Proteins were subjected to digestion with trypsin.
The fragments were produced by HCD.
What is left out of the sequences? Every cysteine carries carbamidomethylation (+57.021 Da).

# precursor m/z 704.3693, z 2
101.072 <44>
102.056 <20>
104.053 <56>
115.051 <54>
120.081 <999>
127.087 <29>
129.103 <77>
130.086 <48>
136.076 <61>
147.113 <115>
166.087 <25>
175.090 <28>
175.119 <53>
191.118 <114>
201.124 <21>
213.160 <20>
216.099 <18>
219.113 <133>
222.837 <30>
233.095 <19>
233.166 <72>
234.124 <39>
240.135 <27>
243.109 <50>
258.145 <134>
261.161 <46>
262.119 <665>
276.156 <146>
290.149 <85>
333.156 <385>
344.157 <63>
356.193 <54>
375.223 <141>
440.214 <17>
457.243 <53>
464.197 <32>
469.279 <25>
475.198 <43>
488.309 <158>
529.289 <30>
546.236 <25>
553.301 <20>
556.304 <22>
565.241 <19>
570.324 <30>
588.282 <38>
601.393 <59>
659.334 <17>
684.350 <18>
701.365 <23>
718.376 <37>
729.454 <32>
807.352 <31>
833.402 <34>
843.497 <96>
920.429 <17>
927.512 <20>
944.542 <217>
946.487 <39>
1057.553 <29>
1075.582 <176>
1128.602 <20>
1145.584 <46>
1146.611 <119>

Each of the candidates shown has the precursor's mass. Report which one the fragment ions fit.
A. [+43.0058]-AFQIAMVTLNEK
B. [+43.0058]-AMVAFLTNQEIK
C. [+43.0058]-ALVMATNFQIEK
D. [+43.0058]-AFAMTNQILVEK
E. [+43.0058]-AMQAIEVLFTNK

Option D: [+43.0058]-AFAMTNQILVEK. b and y ion matches: 5 for A, 2 for B, 4 for C, 17 for D and 3 for E.

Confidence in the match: 0.99
Interpreted peaks:
- y(1), 147.11
- y(2), 276.16
- y(3), 375.22
- y(4), 488.31
- y(5), 601.39
- y(6), 729.45
- y(7), 843.50
- y(8), 944.54
- y(9), 1075.58
- y(10), 1146.61
- b(1), 115.05
- b(2), 262.12
- b(3), 333.16
- b(4), 464.20
- b(5), 565.24
- b(7), 807.35
- b(8), 920.43
- y(1)-H2O, 129.10
- y(1)-NH3, 130.09
- y(2)-H2O, 258.15
- y(8)-NH3, 927.51
- y(9)-H2O++, 529.29
- y(10)-H2O, 1128.60
- a(2), 234.12
- FA-CO internal, 191.12
- LV internal, 213.16
- TN internal, 216.10
- FA internal, 219.11
- MT internal, 233.10
- NQ internal, 243.11
- TNQ internal, 344.16
- NQI internal, 356.19
- TNQI internal, 457.24
- NQIL internal, 469.28
- MTNQ internal, 475.20
- immonium Q, 101.07
- immonium E, 102.06
- immonium M, 104.05
- immonium F, 120.08